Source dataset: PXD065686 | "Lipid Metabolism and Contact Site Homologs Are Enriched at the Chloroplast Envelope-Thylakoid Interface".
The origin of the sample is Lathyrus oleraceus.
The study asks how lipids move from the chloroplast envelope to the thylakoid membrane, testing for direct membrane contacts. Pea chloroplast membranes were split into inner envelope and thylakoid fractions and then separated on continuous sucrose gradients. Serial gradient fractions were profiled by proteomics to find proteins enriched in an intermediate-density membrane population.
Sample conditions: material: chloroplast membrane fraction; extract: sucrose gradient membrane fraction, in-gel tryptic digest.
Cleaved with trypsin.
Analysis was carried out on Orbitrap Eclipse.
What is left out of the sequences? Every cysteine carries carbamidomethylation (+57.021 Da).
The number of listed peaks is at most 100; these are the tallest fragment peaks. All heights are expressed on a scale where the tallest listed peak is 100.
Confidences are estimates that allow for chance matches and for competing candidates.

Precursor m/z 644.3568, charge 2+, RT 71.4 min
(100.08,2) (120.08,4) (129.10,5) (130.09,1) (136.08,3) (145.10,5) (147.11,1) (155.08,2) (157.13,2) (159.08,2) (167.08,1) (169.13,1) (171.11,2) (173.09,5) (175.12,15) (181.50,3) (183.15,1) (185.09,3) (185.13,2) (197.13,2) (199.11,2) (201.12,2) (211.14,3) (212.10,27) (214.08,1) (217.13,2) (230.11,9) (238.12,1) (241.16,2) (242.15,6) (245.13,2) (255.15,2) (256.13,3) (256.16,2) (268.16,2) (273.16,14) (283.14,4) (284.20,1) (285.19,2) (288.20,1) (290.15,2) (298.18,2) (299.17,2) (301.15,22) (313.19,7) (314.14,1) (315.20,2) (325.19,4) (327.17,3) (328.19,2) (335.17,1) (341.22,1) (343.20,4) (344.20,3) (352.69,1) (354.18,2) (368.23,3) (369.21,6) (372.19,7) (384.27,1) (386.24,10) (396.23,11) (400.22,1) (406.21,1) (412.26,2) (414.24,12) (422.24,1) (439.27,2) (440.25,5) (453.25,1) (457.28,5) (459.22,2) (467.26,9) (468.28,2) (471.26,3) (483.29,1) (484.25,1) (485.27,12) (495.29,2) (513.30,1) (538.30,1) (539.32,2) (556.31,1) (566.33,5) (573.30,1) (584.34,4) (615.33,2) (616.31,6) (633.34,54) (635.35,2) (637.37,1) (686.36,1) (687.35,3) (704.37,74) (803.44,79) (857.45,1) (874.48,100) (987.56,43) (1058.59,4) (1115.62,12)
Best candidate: ATGALAVAPFVDR
Certainty: 99%
Lower-ranked matches: none
Formula: C58H94N16O17 | Mass error: +0.6 ppm | Cleavages seen: 9 of 12 | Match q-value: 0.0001 | From protein: Gag-Pol polyprotein/retrotransposon (KIW84_056252, A0A9D4X0Q8) | Taxon: Pisum sativum | Neutral mass: 1286.699 Da | Residues the ladder does not order: A1-T2, P9-V11
Marked peaks:
m/z 120.08: imm F
m/z 145.10: a2
m/z 155.08: b2-H2O
m/z 157.13: internal AL-CO
m/z 159.08: internal TG
m/z 171.11: internal AV
m/z 173.09: b2
m/z 175.12: y1
m/z 185.13: internal AL
m/z 212.10: b3-H2O
m/z 217.13: internal PF-CO
m/z 230.11: b3
m/z 242.15: internal GAL
m/z 245.13: internal PF
m/z 256.16: internal ALA
m/z 268.16: internal VAP
m/z 273.16: a4
m/z 283.14: b4-H2O
m/z 284.20: internal LAV
m/z 290.15: y2
m/z 301.15: b4
m/z 313.19: internal GALA
m/z 343.20: internal TGAL
m/z 344.20: internal PFV
m/z 352.69: y6++
m/z 372.19: y3-NH3
m/z 386.24: a5
m/z 396.23: b5-H2O
m/z 414.24: b5
m/z 457.28: a6
m/z 459.22: internal PFVD
m/z 467.26: b6-H2O
m/z 485.27: b6
m/z 566.33: b7-H2O
m/z 584.34: b7
m/z 615.33: y5-H2O
m/z 616.31: y5-NH3
m/z 633.34: y5
m/z 635.35: prec-H2O++
m/z 637.37: b8-H2O
m/z 686.36: y6-H2O
m/z 687.35: y6-NH3
m/z 704.37: y6
m/z 803.44: y7
m/z 857.45: y8-NH3
m/z 874.48: y8
m/z 987.56: y9
m/z 1058.59: y10
m/z 1115.62: y11